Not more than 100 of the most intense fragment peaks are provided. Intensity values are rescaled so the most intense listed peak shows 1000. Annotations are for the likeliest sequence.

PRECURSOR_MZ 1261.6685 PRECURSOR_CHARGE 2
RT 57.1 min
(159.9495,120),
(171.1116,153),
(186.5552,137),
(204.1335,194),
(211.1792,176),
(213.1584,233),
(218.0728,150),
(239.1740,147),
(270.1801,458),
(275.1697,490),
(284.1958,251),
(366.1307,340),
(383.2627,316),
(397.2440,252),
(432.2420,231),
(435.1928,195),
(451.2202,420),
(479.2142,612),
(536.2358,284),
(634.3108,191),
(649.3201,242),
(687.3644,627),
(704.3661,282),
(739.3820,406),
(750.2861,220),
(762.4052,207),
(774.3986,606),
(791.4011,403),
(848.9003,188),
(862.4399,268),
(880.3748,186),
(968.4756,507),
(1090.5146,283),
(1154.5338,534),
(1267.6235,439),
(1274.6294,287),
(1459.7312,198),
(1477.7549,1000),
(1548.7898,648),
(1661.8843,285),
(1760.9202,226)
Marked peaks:
m/z 204.13: y2
m/z 275.17: y3
m/z 687.36: y7
m/z 774.40: y8
m/z 968.48: y10
m/z 1154.53: y12
m/z 1267.62: y13
m/z 634.31: y13^2
m/z 1477.75: y15
m/z 739.38: y15^2
m/z 1548.79: y16
m/z 1661.88: y17
m/z 366.13: b3
m/z 479.21: b4
m/z 649.32: b6
m/z 762.41: b7
m/z 451.22: a4
m/z 171.11: int IG
m/z 213.16: int LV
m/z 270.18: int GLV
m/z 284.20: int LIG
m/z 383.26: int IGLV
Candidate: LTC[+47.9847]LIGLVIAPILGEGHSPSDIAGK [fairly confident]
PTMs: trioxidation on C3
Formula: C111H188N28O36S
Intensity explained: 68%
Bonds covered: 14 of 24
Organism: Flavobacterium johnsoniae
Observed mass: 2521.322 Da
Order taken from the database: L1-C3, I5-G6, P11-I12, G14-E15, G16-H17, P19-I22, G24-K25

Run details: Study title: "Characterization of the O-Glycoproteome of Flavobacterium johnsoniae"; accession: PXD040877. The sample was sourced from Flavobacterium johnsoniae UW101. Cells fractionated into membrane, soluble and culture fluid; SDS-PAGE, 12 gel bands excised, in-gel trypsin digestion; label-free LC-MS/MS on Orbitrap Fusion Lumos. Sample conditions: strain: UW101; material: soluble fraction; extract: SDS-PAGE gel bands, trypsin digest. Digest: trypsin. Mass spectrometer: Orbitrap Fusion Lumos.